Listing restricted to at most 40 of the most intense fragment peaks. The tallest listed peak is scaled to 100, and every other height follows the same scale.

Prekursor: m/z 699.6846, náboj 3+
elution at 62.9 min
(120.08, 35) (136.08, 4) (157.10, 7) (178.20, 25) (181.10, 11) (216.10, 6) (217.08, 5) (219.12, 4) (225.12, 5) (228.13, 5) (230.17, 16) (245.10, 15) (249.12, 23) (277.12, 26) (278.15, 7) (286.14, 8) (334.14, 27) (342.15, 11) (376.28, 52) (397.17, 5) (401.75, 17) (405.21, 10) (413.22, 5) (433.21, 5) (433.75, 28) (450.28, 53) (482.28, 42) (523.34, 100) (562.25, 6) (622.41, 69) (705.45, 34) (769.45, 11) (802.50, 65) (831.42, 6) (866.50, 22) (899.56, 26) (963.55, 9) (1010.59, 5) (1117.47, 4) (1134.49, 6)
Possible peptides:
1. FEGVELNTDEPPM[Oxidation]VFK[TMT6plex] (secure)
PTMs: oxidation on M13 and a TMT 6/10/11-plex tag on K16
Calculated mass: 2096.0339 Da
Mass error: -0.9 ppm
Backbone bonds with an ion: 10 of 15
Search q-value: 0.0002
From protein: Ubiquitin carboxyl-terminal hydrolase 14 (Usp14, Q9JMA1)
Position in protein: 15-30
Protein's organism: Mus musculus
Precursor neutral mass: 2096.032 Da
Fragment ions: 120.08 immonium F | 157.10 internal GV | 216.10 internal NT | 217.08 internal TD | 228.13 internal LN | 230.17 tag ion | 245.10 internal PM[Oxidation] | 249.12 a2 | 277.12 b2 | 286.14 internal EGV | 334.14 b3 | 342.15 internal PPM[Oxidation] | 376.28 y1 | 401.75 y5-CH4SO++ | 405.21 a4 | 433.21 b4 | 433.75 y5++ | 450.28 y6-CH4SO++ | 482.28 y6++ | 523.34 y2 | 562.25 b5 | 622.41 y3 | 705.45 y4-CH4SO | 769.45 y4 | 802.50 y5-CH4SO | 866.50 y5 | 899.56 y6-CH4SO | 963.55 y6 | 1117.47 b10-NH3 | 1134.49 b10

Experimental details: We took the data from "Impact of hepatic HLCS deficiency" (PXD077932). Sample: Mus musculus. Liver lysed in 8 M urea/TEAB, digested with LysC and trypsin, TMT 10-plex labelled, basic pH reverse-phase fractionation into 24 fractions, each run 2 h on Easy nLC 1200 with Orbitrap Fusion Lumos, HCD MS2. Conditions of this sample: run type: fraction series; material: liver; genotype: Hlcs floxed; time: 24 h fasted; tmt mix: eGFP-injected control and iCre-injected Hlcs liver knockout; fraction: 19. Cleavage enzyme: trypsin. Spectra from Orbitrap Fusion Lumos, fragmentation method HCD.